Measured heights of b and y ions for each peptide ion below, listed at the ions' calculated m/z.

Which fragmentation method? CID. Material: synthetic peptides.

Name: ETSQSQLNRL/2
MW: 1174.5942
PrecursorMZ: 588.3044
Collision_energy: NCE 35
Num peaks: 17
231.098 39 b2
288.203 302 y2
402.246 723 y3
429.743 79 y7(2+)
446.188 66 b4
473.259 289 y8(2+)
515.330 999 y4
522.757 394 b9(2+)
523.783 421 y9(2+)
533.220 39 b5
643.389 473 y5
661.279 66 b6
730.421 618 y6
774.363 92 b7
858.479 92 y7
888.406 39 b8
945.511 145 y8

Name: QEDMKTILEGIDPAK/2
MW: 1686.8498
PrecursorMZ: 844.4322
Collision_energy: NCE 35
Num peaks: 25
315.203 999 y3
373.135 133 b3
423.705 67 b7(2+)
430.230 200 y4
504.176 67 b4
573.279 67 b10(2+)
600.335 666 y6
632.271 67 b5
658.368 533 y12(2+)
687.334 133 b12(2+)
715.882 533 y13(2+)
729.378 333 y7
735.861 67 b13(2+)
771.379 200 b14(2+)
780.403 533 y14(2+)
955.546 333 y9
959.487 67 b8
1056.594 932 y10
1088.529 200 b9
1184.688 200 y11
1258.635 200 b11
1315.729 266 y12
1373.662 666 b12
1430.756 67 y13
1541.752 67 b14

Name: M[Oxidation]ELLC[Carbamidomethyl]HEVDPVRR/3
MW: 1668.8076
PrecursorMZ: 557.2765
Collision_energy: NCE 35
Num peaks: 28
175.119 60 y1
264.174 829 y4(2+)
277.085 130 b2
321.688 30 y5(2+)
331.220 20 y2
371.222 140 y6(2+)
390.169 230 b3
400.675 30 b6(2+)
430.288 70 y3
435.743 80 y7(2+)
465.196 100 b7(2+)
503.253 30 b4
504.273 130 y8(2+)
514.731 80 b8(2+)
527.341 260 y4
584.288 230 y9(2+)
620.770 10 b10(2+)
640.830 809 y10(2+)
642.368 10 y5
663.284 10 b5
670.305 50 b11(2+)
697.372 999 y11(2+)
741.437 20 y6
748.355 70 b12(2+)
761.893 170 y12(2+)
800.343 30 b6
929.386 60 b7
1143.481 210 b9

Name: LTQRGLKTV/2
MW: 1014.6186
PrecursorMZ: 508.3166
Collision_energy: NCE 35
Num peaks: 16
215.139 40 b2
219.134 200 y2
343.198 40 b3
347.229 70 y3
399.253 330 b7(2+)
401.251 80 y7(2+)
449.777 999 b8(2+)
451.775 110 y8(2+)
460.313 50 y4
499.299 849 b4
517.334 10 y5
556.320 30 b5
669.404 340 b6
673.436 30 y6
797.499 719 b7
801.494 70 y7

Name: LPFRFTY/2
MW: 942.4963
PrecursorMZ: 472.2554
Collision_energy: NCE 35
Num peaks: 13
182.081 60 y1
211.144 40 b2
283.129 20 y2
358.213 20 b3
367.187 50 y5(2+)
381.719 60 b6(2+)
415.713 999 y6(2+)
514.314 10 b4
586.298 20 y4
661.382 20 b5
733.367 200 y5
762.430 110 b6
830.420 120 y6

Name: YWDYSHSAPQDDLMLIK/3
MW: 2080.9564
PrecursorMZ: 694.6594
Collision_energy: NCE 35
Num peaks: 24
350.150 100 b2
465.177 30 b3
504.321 10 y4
505.704 30 b8(2+)
536.789 250 y9(2+)
554.230 10 b9(2+)
572.308 10 y10(2+)
617.405 20 y5
618.259 30 b10(2+)
675.773 20 b11(2+)
684.353 20 y12(2+)
727.869 20 y13(2+)
732.432 20 y6
733.286 20 b12(2+)
809.401 100 y14(2+)
847.459 70 y7
866.914 999 y15(2+)
911.891 20 b15(2+)
959.954 140 y16(2+)
968.433 20 b16(2+)
975.518 20 y8
1010.400 150 b8
1072.571 90 y9
1230.640 10 y11

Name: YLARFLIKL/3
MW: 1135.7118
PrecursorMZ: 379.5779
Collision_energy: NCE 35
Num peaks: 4
260.197 20 y2
277.155 80 b2
430.789 999 y7(2+)
487.331 210 y8(2+)

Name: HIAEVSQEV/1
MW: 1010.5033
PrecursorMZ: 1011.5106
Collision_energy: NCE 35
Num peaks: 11
322.187 20 b3
451.230 160 b4
462.219 30 y4
550.298 410 b5
561.288 20 y5
637.330 130 b6
690.330 20 y6
761.368 80 y7
765.389 320 b7
874.452 20 y8
894.432 999 b8

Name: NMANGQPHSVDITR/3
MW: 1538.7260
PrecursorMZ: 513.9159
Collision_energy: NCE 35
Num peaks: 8
246.091 80 b2
317.128 40 b3
431.171 10 b4
462.749 70 y8(2+)
504.278 40 y4
555.289 80 y10(2+)
612.310 230 y11(2+)
647.829 999 y12(2+)

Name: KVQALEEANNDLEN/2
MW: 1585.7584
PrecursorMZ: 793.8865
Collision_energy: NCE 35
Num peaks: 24
262.103 50 y2
356.229 50 b3
375.187 30 y3
427.266 70 b4
490.214 30 y4
540.350 370 b5
604.257 80 y5
606.796 110 b11(2+)
663.338 230 b12(2+)
669.393 420 b6
718.300 320 y6
727.860 999 b13(2+)
798.436 40 b7
869.473 290 b8
918.380 270 y8
983.516 140 b9
1047.422 250 y9
1097.559 110 b10
1160.507 70 y10
1212.585 140 b11
1231.544 90 y11
1325.670 400 b12
1359.602 50 y12
1454.712 50 b13